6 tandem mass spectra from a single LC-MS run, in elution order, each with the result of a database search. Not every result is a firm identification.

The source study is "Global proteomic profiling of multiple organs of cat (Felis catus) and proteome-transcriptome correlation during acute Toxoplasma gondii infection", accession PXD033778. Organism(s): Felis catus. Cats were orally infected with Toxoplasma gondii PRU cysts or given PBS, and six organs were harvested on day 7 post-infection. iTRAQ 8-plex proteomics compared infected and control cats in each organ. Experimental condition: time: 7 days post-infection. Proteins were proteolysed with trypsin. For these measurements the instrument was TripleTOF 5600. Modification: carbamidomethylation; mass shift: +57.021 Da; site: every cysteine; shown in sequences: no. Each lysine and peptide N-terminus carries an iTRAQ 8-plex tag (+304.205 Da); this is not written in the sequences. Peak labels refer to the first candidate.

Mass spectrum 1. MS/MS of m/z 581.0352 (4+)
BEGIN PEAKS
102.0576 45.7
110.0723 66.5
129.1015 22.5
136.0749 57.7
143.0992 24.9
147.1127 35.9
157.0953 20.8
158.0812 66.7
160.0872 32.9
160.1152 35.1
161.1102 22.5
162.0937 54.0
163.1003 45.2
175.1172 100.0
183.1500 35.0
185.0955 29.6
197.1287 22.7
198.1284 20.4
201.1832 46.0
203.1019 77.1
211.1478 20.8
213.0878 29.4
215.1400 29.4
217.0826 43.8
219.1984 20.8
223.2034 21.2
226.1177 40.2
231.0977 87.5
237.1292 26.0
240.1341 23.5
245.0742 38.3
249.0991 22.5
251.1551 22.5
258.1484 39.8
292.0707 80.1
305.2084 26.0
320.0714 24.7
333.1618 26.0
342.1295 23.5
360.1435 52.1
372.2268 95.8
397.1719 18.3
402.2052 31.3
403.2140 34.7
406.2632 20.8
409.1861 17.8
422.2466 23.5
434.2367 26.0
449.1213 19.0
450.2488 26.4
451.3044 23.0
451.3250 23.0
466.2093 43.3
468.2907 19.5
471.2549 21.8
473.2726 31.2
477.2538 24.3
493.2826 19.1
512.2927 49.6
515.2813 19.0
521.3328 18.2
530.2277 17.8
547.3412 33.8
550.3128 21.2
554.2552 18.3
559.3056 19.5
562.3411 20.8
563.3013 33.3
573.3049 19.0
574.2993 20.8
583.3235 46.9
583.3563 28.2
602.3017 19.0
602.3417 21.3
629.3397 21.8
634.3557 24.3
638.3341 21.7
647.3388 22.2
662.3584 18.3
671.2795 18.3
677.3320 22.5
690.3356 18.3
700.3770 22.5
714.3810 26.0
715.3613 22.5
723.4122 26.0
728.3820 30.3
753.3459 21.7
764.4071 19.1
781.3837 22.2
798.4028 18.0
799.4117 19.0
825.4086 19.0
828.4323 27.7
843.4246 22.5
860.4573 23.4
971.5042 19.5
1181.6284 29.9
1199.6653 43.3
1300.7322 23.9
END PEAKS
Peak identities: -
Putative peptide: no confident match

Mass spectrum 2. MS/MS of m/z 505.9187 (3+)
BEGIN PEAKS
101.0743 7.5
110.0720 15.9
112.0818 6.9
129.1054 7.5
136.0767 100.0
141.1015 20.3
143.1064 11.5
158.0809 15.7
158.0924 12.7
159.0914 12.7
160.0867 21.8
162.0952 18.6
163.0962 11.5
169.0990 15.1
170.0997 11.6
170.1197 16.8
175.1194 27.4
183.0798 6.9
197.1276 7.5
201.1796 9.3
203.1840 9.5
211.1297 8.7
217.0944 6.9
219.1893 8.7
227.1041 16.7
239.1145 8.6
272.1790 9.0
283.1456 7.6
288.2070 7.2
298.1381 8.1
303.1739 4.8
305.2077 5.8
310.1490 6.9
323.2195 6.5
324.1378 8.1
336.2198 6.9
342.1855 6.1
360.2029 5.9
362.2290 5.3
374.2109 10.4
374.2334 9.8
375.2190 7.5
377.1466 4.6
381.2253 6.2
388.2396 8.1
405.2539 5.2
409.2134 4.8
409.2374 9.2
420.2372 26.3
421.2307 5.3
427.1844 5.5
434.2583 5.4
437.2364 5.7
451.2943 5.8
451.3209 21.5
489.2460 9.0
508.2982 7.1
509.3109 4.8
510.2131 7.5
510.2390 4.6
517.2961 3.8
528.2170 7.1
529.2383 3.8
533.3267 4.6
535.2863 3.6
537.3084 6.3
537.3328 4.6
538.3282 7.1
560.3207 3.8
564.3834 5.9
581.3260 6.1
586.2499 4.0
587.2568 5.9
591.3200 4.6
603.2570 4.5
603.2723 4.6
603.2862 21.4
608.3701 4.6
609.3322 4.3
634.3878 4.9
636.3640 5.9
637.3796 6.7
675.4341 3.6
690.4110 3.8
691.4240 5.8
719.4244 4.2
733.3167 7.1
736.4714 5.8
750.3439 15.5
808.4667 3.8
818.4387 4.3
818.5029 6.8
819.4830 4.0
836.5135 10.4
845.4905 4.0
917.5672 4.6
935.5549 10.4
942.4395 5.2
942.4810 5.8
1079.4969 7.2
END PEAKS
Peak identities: -
Putative peptide: no peptide assigned

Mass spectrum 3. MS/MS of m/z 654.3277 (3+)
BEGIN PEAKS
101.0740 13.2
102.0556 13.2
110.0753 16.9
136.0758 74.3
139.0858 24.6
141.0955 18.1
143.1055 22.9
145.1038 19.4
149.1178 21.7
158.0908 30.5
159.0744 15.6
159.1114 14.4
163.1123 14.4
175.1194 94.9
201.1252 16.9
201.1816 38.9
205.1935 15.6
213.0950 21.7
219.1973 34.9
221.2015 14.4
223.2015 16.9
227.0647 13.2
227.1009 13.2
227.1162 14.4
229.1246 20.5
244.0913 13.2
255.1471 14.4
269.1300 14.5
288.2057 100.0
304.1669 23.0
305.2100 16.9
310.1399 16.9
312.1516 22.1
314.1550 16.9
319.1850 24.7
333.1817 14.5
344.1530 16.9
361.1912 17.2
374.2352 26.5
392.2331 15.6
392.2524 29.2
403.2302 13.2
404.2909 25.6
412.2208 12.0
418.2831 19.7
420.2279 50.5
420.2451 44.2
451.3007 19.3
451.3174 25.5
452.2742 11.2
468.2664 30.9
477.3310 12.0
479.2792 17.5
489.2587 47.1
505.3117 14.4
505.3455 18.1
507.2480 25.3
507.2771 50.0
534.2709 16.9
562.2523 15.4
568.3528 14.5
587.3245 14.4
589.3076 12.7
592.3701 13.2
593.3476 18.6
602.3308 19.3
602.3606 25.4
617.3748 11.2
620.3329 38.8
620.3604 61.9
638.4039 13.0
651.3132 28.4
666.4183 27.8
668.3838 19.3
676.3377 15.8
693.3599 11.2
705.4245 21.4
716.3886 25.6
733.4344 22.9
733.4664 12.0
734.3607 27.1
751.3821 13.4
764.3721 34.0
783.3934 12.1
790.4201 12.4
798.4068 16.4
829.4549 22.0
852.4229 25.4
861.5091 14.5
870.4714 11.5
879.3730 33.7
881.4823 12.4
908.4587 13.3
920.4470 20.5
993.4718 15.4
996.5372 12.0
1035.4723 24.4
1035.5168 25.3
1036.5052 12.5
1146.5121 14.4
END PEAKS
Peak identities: 175.1194 (y1 +R), 288.2057 (y2 +L), 403.2302 (y3 +D), 651.3132 (y5 +TM[Oxidation]), 420.2451 (b1 +D), 507.2771 (b2 +S), 620.3604 (b3 +L), 733.4344 (b4 +L), 861.5091 (b5 +Q), 158.0908 (y1-NH3), 489.2587 (b2-H2O), 602.3606 (b3-H2O), 392.2524 (a1), 479.2792 (a2), 592.3701 (a3), 102.0556 (Imm-E)
Putative peptide: DSLLQDGEFTM[Oxidation]DLR as its M+1 isotope (fair, 80%)

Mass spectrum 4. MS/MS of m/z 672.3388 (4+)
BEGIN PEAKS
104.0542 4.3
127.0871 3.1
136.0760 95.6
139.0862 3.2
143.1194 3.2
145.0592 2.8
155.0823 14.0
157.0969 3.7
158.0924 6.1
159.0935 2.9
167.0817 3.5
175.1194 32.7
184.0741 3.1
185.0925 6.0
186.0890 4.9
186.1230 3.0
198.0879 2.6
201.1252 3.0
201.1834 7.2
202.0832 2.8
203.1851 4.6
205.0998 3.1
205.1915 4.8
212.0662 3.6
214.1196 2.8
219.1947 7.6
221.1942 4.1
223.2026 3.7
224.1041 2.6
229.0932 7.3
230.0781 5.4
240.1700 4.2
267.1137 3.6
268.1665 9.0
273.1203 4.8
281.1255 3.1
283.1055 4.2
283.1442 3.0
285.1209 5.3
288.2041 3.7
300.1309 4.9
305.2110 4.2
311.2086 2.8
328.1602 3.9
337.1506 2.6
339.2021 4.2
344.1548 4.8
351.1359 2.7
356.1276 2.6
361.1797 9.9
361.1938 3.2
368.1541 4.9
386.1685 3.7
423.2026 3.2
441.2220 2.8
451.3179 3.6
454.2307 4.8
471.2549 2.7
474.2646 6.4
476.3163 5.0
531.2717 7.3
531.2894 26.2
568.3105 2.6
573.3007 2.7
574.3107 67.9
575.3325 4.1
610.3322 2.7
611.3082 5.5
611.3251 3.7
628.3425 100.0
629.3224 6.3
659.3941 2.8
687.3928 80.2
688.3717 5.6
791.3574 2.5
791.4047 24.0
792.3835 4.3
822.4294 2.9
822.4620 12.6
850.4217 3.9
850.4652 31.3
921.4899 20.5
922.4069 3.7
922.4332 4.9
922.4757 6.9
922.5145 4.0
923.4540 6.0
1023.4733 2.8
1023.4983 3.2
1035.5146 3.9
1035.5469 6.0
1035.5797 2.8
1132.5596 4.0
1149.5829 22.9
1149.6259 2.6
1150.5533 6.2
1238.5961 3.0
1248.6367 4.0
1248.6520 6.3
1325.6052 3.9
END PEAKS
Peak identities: -
Putative peptide: unassigned

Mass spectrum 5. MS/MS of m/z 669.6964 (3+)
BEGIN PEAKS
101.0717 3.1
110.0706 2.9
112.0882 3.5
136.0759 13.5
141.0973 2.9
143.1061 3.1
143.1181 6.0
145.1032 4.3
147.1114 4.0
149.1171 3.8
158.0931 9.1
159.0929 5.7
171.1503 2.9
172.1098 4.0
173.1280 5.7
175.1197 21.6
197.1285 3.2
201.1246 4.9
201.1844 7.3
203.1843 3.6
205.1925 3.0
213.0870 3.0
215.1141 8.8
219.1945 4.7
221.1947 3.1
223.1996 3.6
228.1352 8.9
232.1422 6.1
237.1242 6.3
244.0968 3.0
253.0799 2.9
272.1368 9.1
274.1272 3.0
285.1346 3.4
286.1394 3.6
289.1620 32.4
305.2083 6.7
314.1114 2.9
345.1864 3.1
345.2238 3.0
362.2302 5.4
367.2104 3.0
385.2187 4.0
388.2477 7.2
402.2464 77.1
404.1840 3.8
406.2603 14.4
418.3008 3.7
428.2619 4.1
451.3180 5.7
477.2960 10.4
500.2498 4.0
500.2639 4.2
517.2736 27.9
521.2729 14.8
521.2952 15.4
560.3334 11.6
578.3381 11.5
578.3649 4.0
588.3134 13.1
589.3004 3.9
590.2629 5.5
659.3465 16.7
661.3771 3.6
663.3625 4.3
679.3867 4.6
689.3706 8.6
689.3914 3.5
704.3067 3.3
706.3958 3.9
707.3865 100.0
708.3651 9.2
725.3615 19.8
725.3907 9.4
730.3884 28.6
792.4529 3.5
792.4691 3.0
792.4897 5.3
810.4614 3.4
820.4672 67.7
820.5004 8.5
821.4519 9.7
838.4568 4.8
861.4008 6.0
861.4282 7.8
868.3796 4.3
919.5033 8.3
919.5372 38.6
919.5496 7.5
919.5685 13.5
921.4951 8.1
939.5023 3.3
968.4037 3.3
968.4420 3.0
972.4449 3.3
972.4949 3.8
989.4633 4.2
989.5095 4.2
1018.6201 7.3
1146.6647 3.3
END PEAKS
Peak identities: -
Putative peptide: no confident match

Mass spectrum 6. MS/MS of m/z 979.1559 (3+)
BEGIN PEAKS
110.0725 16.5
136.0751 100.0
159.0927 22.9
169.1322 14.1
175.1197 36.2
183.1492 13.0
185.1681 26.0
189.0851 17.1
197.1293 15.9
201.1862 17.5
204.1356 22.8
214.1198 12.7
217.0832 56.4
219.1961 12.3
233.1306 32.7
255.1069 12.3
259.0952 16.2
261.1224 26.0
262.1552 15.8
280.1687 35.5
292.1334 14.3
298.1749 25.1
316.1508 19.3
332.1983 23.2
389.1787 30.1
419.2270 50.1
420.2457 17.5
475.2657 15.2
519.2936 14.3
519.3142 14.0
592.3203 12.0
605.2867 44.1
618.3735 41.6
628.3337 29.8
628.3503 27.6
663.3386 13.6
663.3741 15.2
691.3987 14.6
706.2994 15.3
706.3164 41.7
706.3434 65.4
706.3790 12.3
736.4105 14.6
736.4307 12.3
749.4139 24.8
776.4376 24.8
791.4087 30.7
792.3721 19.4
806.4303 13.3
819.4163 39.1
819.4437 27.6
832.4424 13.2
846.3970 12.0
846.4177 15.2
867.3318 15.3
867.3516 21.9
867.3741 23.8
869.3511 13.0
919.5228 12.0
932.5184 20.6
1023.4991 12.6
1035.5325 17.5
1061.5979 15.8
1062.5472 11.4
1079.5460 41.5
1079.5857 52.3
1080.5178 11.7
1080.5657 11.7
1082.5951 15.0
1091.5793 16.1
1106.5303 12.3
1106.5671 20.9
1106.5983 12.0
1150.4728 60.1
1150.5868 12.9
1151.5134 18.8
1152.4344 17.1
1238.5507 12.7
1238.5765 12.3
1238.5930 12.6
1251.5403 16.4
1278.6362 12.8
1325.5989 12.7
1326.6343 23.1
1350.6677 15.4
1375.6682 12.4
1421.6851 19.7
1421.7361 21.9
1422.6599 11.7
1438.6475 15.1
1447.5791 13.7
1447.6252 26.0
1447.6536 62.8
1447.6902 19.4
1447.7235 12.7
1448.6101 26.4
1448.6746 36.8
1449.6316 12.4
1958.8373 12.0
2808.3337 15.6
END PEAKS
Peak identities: -
Putative peptide: no peptide assigned